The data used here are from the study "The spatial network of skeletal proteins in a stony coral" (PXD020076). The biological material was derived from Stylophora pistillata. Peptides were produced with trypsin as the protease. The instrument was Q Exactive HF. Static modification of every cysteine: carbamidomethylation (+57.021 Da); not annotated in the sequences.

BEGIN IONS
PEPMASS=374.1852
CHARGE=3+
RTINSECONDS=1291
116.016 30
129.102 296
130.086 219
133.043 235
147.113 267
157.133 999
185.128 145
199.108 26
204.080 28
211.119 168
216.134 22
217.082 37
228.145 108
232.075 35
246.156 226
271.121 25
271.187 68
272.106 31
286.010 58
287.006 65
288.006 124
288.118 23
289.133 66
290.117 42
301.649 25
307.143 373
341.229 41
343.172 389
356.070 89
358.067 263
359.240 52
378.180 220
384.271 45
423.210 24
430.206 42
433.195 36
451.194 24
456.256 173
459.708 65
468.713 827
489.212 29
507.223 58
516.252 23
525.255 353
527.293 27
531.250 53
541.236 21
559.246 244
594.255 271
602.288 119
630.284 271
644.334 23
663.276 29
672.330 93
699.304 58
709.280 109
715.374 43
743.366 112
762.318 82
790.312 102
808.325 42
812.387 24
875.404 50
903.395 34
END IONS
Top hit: ALARN(deam)SEACK - very high, 99%
PTMs: deamidation on N5
Elemental formula: C44H77N15O17S
Monoisotopic mass: 1119.5343 Da
Cleavages seen: 9 of 9
Precursor neutral mass: 1119.534 Da
Order not shown by the fragments: none
Marked peaks: 157.133 = a2+, 468.713 = y8++, 343.172 = int ARN(deam), 307.143 = y2+, 525.255 = y9++, 129.102 = y1-H2O+, 594.255 = y5+, 147.113 = y1+, 133.043 = imm(C(cam)), 378.180 = y3+, 130.086 = y1-NH3+, 456.256 = int LARN(deam), 185.128 = b2+, 743.366 = b7+, 709.280 = y6+, 228.145 = int AR, 289.133 = y2-H2O+, 459.708 = y8-H2O++, 507.223 = y4+, 715.374 = a7+, 430.206 = int ARN(deam)S, 290.117 = y2-NH3+, 341.229 = int LAR, 217.082 = int SE, 433.195 = y7++, 232.075 = int AC, 489.212 = y4-H2O+, 204.080 = int AC-CO, 527.293 = b5+, 516.252 = y9-H2O++, 288.118 = int SEA